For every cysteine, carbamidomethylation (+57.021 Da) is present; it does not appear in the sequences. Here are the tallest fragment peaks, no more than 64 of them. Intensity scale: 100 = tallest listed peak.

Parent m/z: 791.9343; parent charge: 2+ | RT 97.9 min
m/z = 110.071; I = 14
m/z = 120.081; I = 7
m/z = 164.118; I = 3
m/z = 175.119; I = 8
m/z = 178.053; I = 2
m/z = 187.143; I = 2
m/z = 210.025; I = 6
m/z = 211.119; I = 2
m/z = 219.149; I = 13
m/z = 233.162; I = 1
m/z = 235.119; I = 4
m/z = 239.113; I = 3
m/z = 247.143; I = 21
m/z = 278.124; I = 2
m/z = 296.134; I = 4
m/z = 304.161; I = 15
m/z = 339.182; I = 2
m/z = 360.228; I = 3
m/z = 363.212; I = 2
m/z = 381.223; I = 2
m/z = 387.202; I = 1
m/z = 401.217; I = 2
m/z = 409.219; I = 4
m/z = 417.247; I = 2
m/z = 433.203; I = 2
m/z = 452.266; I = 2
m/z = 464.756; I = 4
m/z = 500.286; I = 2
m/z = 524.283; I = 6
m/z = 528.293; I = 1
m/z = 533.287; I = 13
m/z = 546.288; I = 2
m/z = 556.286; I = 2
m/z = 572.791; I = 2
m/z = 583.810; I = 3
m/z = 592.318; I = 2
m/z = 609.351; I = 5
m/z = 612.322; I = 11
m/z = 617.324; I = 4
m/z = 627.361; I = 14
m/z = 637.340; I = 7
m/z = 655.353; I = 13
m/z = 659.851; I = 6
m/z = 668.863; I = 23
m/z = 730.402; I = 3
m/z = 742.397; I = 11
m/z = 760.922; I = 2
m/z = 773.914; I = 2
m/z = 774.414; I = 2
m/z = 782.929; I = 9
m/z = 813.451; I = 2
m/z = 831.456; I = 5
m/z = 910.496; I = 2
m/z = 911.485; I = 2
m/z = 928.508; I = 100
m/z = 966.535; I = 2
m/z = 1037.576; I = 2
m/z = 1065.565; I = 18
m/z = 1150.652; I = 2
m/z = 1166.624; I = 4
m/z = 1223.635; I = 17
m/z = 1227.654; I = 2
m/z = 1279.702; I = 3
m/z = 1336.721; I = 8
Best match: VFLGTHPTLALEER
Conf.: 99%
Alternative assignments: nothing close
Modified residues: none
Chemical formula: C72H115N19O21
Theoretical neutral mass: 1581.8515 Da
Precursor neutral mass: 1581.854 Da
Residues the ladder does not order: none
Fragment annotation: 110.071 [immonium H], 120.081 [immonium F], 175.119 [y1], 211.119 [internal TH-CO], 219.149 [a2], 235.119 [internal HP], 239.113 [internal TH], 247.143 [b2], 278.124 [internal GTH-H2O], 296.134 [internal GTH], 304.161 [y2], 360.228 [b3], 409.219 [internal LGTH], 417.247 [b4], 433.203 [y3], 464.756 [y8 2+], 500.286 [b5-H2O], 524.283 [y9-H2O 2+], 533.287 [y9 2+], 546.288 [y4], 583.810 [y10 2+], 612.322 [y11 2+], 617.324 [y5], 627.361 [a6], 637.340 [b6-H2O], 655.353 [b6], 659.851 [y12-H2O 2+], 668.863 [y12 2+], 730.402 [y6], 742.397 [y13 2+], 782.929 [p-H2O 2+], 813.451 [y7-H2O], 831.456 [y7], 910.496 [y8-H2O], 911.485 [y8-NH3], 928.508 [y8], 966.535 [b9], 1037.576 [b10], 1065.565 [y9], 1150.652 [b11], 1166.624 [y10], 1223.635 [y11], 1279.702 [b12], 1336.721 [y12]

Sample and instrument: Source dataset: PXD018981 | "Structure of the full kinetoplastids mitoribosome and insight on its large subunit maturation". Species listed for the study: Leishmania tarentolae and Trypanosoma cruzi cruzi. Cryo-EM study of mitoribosomes purified from the kinetoplastid parasites Leishmania tarentolae and Trypanosoma cruzi. Proteomics of the purified mitoribosome samples identifies their protein composition. The two species are analysed separately, without a treatment comparison. The protease here was trypsin. Spectrometer: Q Exactive.